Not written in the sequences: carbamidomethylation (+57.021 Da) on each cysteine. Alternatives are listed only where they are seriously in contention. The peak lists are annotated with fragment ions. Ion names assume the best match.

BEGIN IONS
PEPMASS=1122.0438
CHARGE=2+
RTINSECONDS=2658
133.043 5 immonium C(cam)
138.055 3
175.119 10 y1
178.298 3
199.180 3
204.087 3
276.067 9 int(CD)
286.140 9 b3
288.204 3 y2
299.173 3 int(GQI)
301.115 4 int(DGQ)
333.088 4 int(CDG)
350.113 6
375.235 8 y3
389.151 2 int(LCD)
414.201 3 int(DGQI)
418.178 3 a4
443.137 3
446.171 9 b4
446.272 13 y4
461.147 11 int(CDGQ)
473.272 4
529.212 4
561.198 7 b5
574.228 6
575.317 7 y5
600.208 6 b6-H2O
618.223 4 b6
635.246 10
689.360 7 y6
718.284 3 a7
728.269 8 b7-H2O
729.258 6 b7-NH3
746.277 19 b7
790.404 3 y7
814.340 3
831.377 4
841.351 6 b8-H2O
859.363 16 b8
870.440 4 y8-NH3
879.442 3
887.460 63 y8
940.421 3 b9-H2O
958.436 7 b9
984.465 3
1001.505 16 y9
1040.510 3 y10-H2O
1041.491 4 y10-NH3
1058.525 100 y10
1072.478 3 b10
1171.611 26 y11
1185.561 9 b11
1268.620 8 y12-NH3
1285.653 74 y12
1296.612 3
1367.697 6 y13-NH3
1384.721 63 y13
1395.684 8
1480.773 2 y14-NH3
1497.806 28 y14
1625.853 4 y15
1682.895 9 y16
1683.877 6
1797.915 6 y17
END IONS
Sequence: DGLCDGQIVNIGNPTNEASIR, 99%
Formula: C91H151N29O35S | Theoretical neutral mass: 2242.0648 Da | Backbone bonds with an ion: 18 of 20 | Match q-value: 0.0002 | Measured neutral mass: 2242.073 Da | Stretches of unproven order: D1-L3

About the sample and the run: The peptides result from digestion with trypsin. Spectra were recorded on Orbitrap Fusion Lumos using HCD fragmentation.